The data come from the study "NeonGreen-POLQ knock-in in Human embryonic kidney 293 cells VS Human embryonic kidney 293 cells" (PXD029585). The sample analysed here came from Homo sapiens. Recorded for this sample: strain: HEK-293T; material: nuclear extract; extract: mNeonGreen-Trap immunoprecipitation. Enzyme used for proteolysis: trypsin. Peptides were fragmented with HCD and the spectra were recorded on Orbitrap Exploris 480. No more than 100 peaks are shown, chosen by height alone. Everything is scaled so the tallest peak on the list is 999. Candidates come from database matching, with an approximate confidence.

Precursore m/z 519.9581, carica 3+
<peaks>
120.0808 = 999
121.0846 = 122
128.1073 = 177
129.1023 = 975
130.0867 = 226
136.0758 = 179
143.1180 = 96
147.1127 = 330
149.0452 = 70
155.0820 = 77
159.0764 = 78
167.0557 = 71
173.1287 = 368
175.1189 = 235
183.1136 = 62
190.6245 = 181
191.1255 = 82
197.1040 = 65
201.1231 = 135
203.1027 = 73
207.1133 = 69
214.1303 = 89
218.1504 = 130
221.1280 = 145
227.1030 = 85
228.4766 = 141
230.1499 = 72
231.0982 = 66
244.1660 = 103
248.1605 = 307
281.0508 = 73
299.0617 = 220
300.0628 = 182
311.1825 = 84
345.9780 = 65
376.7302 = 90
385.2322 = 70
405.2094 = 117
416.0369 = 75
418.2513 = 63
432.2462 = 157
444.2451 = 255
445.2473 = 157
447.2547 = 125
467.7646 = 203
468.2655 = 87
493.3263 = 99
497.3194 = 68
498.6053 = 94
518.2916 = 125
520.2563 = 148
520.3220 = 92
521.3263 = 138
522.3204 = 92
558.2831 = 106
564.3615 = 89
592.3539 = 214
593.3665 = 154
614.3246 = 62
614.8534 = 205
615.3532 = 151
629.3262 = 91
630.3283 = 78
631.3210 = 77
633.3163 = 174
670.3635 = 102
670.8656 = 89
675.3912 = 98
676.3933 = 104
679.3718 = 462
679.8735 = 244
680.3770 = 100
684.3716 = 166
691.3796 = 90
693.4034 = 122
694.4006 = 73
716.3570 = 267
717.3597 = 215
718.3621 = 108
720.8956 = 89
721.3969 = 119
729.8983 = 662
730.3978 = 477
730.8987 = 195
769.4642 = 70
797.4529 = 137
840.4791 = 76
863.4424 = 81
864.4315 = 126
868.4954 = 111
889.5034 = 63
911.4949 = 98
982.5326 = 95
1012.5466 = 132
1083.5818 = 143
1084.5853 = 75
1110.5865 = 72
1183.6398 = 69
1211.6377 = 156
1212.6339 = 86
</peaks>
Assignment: VTENLRVLGEAQTK
Probability correct: 0.99
PTMs: none; Formula: C66H116N20O23; Calculated monoisotopic mass: 1556.8522 Da; Intensity explained: 37%; Bonds covered: 7 of 13; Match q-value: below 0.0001; Taxon: Homo sapiens; Precursor neutral mass: 1556.852 Da; Residues whose order the peaks leave open: N4-L8, G9-E10, A11-Q12
What each peak is:
* 129.1023 = y1-H2O
* 130.0867 = y1-NH3
* 147.1127 = y1
* 173.1287 = a2
* 183.1136 = b2-H2O
* 201.1231 = b2
* 230.1499 = y2-H2O
* 248.1605 = y2
* 447.2547 = y4
* 558.2831 = y5-H2O
* 614.8534 = y11++
* 615.3532 = y11++ 13C
* 633.3163 = y6
* 670.3635 = y12-H2O++
* 670.8656 = y12-H2O++ 13C
* 679.3718 = y12++
* 679.8735 = y12++ 13C
* 680.3770 = y12++ 13C2
* 720.8956 = y13-H2O++
* 721.3969 = y13-H2O++ 13C
* 729.8983 = y13++
* 730.3978 = y13++ 13C
* 730.8987 = y13++ 13C2
Further peaks fit a co-eluting peptide: GRPPIATFSANPEAK, 3+, precursor 519.28. Ions: b2 214.1303, y2 218.1504, b3 311.1825, y4 444.2451, b6 592.3539, y6 629.3262, b7 693.4034, y7 716.3570